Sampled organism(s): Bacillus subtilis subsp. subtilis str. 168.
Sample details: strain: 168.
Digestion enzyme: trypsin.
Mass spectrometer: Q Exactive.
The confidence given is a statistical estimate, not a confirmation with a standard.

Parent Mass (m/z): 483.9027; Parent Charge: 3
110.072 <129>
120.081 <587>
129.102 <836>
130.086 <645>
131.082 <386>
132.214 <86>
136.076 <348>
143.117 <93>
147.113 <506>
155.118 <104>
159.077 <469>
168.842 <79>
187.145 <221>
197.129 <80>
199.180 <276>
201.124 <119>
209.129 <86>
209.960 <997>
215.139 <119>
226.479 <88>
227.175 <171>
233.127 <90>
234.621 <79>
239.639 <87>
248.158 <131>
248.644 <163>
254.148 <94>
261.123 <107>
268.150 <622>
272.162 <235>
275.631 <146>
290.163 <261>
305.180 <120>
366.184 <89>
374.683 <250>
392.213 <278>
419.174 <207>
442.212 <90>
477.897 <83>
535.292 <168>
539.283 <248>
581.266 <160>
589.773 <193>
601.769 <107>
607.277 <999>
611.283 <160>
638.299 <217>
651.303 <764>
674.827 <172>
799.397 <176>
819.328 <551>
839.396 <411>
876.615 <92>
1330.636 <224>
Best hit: TGLLIDPYFSGTK with a calcium ion in place of two protons (+37.947 Da); the site is not settled
Estimated probability: 0.90
What each peak is:
120.081 imm F
129.102 y1-18
130.086 y1-17
131.082 a2
136.076 imm Y
147.113 y1
159.077 b2
199.180 internal LL-28
227.175 internal LL
233.127 internal PY-28
248.158 y2
254.148 b3-18
261.123 internal PY
272.162 b3
305.180 y3
392.213 y4
477.897 prec-18^3+
539.283 y5
581.266 y10-17^2+
589.773 y10^2+
651.303 b6
674.827 y12^2+
799.397 y7
1330.636 y12-18